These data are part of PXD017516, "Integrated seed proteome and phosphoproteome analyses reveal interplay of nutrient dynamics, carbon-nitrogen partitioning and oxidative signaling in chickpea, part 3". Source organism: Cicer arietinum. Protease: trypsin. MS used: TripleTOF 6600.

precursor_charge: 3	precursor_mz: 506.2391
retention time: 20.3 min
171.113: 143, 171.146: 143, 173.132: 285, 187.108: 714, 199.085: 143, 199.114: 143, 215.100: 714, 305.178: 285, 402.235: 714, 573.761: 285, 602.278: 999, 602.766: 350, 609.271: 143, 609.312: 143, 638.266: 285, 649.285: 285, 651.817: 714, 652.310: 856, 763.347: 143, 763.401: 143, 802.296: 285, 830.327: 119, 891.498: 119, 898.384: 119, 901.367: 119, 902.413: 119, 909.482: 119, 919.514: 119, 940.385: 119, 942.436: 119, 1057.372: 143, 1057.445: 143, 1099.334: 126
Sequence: DVVGGFNSHSDPASK
Estimated confidence: probable
Not ruled out: none
Modifications: none
Formula: C64H97N19O24
Theoretical neutral mass: 1515.6954 Da
Precursor mass error: +0.1 ppm
Explained intensity: 48%
Bond coverage: 6 of 14
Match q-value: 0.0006
Protein's organism: Cicer arietinum
Measured neutral mass: 1515.695 Da
Order not shown by the fragments: D1-V2, G5-F6, N7-D11, A13-K15
Labelled peaks: 187.108 [a2], 215.100 [b2], 305.178 [y3], 402.235 [y4], 573.761 [y11^2+], 602.278 [y12^2+], 651.817 [y13^2+], 942.436 [y9]